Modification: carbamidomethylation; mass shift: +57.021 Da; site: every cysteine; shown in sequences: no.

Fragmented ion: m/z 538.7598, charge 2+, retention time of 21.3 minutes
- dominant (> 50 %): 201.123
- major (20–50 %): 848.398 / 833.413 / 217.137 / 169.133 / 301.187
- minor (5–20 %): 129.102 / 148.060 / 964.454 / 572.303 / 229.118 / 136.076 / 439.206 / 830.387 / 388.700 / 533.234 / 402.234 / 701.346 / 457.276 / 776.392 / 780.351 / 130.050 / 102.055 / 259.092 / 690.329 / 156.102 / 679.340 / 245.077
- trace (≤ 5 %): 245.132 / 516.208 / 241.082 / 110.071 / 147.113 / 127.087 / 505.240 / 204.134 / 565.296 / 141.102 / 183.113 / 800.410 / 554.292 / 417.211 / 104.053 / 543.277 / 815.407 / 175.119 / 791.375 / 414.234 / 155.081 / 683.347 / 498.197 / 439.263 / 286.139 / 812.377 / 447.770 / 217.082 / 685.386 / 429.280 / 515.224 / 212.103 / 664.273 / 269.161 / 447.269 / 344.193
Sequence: DIGTKGLN[+0.9840]EE
ID confidence: near certain
Modifications: deamidation on N8
Elemental formula: C44H73N11O20
Theoretical neutral mass: 1075.5033 Da
Mass error: +1.6 ppm
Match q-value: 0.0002
Protein match: Myosin-7 (MYH7, P12883)
Precursor neutral mass: 1075.505 Da
Identified fragments: 102.055: imm. E; 130.050: y1-H2O+; 148.060: y1+; 201.123: a2+; 229.118: b2+; 259.092: y2-H2O+; 286.139: b3+; 344.193: internal-GTKG; 414.234: internal-KGLN[+0.9840]; 554.292: b6-H2O+; 572.303: b6+; 685.386: b7+; 690.329: y6+; 791.375: y7+; 800.410: b8+; 830.387: y8-H2O+; 848.398: y8+

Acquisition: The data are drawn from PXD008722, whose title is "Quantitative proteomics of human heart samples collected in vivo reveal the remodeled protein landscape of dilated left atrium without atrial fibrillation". Material from Homo sapiens was analysed. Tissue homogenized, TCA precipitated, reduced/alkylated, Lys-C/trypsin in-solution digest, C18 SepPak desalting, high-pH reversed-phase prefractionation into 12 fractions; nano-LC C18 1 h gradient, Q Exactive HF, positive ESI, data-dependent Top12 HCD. The sample: material: right atrium biopsy; clinical group: mitral valve regurgitation; fraction: 5. Peptides were generated by digestion with trypsin. Note that fragmentation was by HCD.